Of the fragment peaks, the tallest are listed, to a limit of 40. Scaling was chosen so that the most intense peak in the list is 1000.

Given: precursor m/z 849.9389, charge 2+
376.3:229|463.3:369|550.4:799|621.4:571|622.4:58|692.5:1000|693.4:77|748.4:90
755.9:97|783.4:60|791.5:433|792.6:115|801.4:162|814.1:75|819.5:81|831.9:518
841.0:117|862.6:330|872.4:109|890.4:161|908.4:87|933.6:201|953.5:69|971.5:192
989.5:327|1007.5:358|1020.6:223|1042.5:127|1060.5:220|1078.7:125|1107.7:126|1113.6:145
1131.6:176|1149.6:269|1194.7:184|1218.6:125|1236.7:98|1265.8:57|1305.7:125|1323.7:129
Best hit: TSTGSASSSAAVAASSK(+229.16)
Certainty: 99%
Molecular formula: C65[13C]4H120N19[15N]O29
Calculated mass: 1697.8635 Da
Error: -0.1 ppm
Share of listed intensity explained: 83%
Backbone bonds with an ion: 13 of 16
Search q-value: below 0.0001
Species: Homo sapiens
Peak labels: 692.5 = y5, 550.4 = y3, 621.4 = y4, 791.5 = y6, 463.3 = y2, 1007.5 = b12, 862.6 = y7, 989.5 = b12-18, 1149.6 = b14, 376.3 = y1, 1020.6 = y9, 1060.5 = b13-18, 933.6 = y8, 1194.7 = y11, 1131.6 = b14-18, 890.4 = b11-18, 1323.7 = b16, 1107.7 = y10, 1078.7 = b13, 1305.7 = b16-18, 1218.6 = b15-18, 841.0 = precursor-18(2+), 792.6 = y6 13C, 1236.7 = b15, 755.9 = y15(2+), 748.4 = b9-18, 908.4 = b11, 819.5 = b10-18, 693.4 = y5 13C, 622.4 = y4 13C, 1265.8 = y12

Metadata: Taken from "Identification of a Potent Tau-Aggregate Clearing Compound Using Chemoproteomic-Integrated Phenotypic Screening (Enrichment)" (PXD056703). Sample species: Homo sapiens. Sample conditions: strain: SH-SY5Y; material: cell lysate; extract: streptavidin enrichment of probe-labelled proteins. Proteolysis: trypsin. Recorded with CID fragmentation (instrument: Orbitrap Fusion Lumos). Fragment m/z values are accurate only to about 0.5.